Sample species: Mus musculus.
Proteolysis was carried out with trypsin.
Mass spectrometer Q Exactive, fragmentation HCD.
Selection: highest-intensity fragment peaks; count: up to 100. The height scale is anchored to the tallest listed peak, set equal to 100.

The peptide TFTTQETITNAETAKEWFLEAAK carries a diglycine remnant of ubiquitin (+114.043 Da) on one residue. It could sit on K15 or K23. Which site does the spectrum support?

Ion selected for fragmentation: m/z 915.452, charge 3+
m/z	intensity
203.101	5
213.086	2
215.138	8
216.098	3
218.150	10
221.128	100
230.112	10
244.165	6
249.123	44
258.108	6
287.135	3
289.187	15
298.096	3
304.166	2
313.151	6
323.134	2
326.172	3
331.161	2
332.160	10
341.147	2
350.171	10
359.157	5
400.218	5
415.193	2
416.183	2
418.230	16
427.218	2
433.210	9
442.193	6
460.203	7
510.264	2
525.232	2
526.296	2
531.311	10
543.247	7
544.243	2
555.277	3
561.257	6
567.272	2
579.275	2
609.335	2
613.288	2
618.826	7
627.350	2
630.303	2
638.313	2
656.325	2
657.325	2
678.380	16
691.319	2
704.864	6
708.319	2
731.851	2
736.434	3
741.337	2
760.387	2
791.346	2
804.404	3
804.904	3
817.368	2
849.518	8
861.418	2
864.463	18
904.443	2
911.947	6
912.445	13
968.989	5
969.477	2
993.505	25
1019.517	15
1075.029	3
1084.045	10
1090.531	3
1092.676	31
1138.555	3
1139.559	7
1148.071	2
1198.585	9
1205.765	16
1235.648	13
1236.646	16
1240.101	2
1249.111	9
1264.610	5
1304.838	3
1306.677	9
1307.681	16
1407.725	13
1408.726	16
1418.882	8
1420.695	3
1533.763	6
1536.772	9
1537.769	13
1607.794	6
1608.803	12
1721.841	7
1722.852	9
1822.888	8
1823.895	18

The answer is K15, corresponding to TFTTQETITNAETAK[GG]EWFLEAAK. Looking at y4 at 418.230, y7 at 864.463 and y8 at 993.505, the match is with K15, not with K23.

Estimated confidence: 99%
Ions assigned: y2 at 218.150, y3 at 289.187, y4 at 418.230, y5 at 531.311, y6 at 678.380, y7 at 864.463, y8 at 993.505, y9 at 1235.648, y10 at 1306.677, y11 at 1407.725, y12 at 1536.772, y13 at 1607.794, y13 2+ at 804.404, y14 at 1721.841, y14 2+ at 861.418, y15 at 1822.888, y15 2+ at 911.947, b2 at 249.123, b3 at 350.171, b5 at 579.275, b6 at 708.319, y4-H2O at 400.218, y18-NH3 2+ at 1075.029, y19-H2O 2+ at 1138.555, y21-NH3 2+ at 1240.101, b3-H2O at 332.160, b4-H2O at 433.210, b5-H2O at 561.257, b7-H2O at 791.346, b8-H2O at 904.443, a2 at 221.128, internal TT at 203.101, internal TI at 215.138, internal TN at 216.098, internal TQ at 230.112, internal QE at 258.108, internal TNA at 287.135, internal TTQ-H2O at 313.151, internal TTQ at 331.161, internal TQE-H2O at 341.147, internal TQE at 359.157, internal TTQE at 460.203, y13 2+ iso1 at 804.904, y15 2+ iso1 at 912.445, y9 iso1 at 1236.646, y11 iso1 at 1408.726, y12 iso1 at 1537.769, y13 iso1 at 1608.803, y14 iso1 at 1722.852